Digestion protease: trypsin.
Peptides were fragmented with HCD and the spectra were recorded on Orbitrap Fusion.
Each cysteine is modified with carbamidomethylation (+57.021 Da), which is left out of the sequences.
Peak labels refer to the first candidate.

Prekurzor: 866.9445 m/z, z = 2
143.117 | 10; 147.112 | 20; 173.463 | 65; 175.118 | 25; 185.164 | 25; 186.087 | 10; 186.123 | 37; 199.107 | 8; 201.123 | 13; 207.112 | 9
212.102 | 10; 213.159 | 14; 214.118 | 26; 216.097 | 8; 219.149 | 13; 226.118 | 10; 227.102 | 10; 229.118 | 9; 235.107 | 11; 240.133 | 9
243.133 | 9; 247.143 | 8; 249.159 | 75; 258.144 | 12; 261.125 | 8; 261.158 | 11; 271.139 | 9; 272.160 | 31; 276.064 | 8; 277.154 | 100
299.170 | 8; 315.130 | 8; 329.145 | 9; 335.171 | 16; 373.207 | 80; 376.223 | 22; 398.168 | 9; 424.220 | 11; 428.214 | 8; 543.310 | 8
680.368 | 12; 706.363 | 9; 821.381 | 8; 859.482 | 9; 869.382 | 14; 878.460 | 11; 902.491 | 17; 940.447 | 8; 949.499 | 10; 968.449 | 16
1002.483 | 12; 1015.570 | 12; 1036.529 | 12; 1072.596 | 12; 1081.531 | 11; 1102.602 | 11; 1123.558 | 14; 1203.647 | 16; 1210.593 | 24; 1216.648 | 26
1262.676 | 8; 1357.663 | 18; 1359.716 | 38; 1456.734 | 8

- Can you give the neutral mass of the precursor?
  1731.874 Da; that is (m/z − 1.00728) times 2.

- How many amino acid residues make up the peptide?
  16 residues in total.

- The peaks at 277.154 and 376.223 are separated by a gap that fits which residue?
  With a residue mass of 99.068, valine (V) matches the gap of 99.069.

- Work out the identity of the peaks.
  y1+ (147.11) | y3+ (373.21) | y5+ (543.31) | y8+ (878.46) | y9+ (949.50) | y10+ (1036.53) | y11+ (1123.56) | y12+ (1210.59) | y13+ (1357.66) | y14+ (1456.73) | b2+ (277.15) | b3+ (376.22) | y2-H2O+ (258.14) | a2+ (249.16)

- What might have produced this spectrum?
  YLVFSSSAATYGIPEK
Match probability: 99%
Next best: -